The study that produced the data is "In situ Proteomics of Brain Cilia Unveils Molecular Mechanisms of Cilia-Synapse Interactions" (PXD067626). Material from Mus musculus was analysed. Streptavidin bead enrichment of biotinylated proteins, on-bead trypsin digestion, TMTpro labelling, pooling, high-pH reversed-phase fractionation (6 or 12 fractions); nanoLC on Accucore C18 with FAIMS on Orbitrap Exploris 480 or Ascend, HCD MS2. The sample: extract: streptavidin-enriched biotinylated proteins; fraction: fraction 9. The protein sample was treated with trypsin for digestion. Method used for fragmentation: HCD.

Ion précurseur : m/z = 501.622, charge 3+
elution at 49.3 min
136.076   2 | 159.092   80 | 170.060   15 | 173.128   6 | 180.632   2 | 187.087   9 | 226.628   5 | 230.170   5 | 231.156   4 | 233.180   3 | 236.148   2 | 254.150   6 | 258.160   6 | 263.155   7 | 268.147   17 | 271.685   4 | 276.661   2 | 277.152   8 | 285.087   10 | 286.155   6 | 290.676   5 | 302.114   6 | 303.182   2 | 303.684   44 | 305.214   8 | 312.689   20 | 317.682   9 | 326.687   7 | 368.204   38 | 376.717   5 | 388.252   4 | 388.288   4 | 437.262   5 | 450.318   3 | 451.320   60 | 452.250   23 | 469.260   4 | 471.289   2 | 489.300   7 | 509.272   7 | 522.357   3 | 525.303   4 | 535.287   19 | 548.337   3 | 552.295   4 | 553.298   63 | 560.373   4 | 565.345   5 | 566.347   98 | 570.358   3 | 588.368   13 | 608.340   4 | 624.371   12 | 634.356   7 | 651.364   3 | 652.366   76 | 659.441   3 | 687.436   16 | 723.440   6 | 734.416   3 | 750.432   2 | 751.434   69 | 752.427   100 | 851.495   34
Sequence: [TMTpro]-M[Oxidation]TVVWDK[TMTpro]
Chance of being right: 0.99
Molecular formula: C56[13C]14H113N11[15N]4O18S; Monoisotopic mass: 1501.8460 Da; Taxon: Mus musculus; Precursor neutral mass: 1501.844 Da
Labelled peaks: 752.427 = y3; 566.347 = y2; 159.092 = imm. W; 652.366 = b3; 751.434 = b4; 553.298 = b2; 451.320 = y1; 368.204 = y3-NH3++; 851.495 = y4; 452.250 = b1; 535.287 = b2-H2O; 687.436 = b4-CH4SO; 588.368 = b3-CH4SO; 624.371 = a3; 305.214 = cleaved tag; 634.356 = b3-H2O; 489.300 = b2-CH4SO; 286.155 = internal VW; 302.114 = internal WD; 723.440 = a4; 258.160 = internal VW-CO; 376.717 = y3++; 525.303 = a2; 734.416 = y3-H2O; 548.337 = y2-H2O